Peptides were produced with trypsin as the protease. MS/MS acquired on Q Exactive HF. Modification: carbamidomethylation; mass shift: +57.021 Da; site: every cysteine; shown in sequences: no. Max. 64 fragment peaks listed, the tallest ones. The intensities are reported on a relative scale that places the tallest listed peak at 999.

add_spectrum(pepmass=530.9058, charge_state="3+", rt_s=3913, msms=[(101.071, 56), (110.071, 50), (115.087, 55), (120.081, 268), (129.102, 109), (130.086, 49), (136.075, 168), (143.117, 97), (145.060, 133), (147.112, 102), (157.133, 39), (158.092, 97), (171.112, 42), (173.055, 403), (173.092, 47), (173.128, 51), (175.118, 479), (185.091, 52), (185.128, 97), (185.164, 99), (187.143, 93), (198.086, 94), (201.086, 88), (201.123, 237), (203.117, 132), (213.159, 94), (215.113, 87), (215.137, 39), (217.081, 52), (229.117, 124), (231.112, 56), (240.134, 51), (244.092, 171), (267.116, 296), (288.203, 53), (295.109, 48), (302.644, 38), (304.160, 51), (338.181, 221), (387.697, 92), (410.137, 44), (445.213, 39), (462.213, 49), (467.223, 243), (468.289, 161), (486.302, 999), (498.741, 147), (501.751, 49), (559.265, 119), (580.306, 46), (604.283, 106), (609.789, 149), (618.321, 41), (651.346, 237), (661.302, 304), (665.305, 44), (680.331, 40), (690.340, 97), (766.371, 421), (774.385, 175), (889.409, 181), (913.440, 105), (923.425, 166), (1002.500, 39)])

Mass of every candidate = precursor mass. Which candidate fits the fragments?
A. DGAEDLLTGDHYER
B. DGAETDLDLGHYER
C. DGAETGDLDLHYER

Answer: B (DGAETDLDLGHYER).

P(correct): 0.99
Explained peaks: 110.071: immonium H, 136.075: immonium Y, 145.060: a2, 158.092: y1-NH3, 173.055: b2, 175.118: y1, 244.092: b3, 302.644: y4^2+, 304.160: y2, 387.697: y6^2+, 445.213: y7^2+, 467.223: y3, 501.751: y8^2+, 559.265: y9^2+, 604.283: y4, 609.789: y10^2+, 661.302: y5, 665.305: y11-H2O^2+, 774.385: y6, 889.409: y7, 1002.500: y8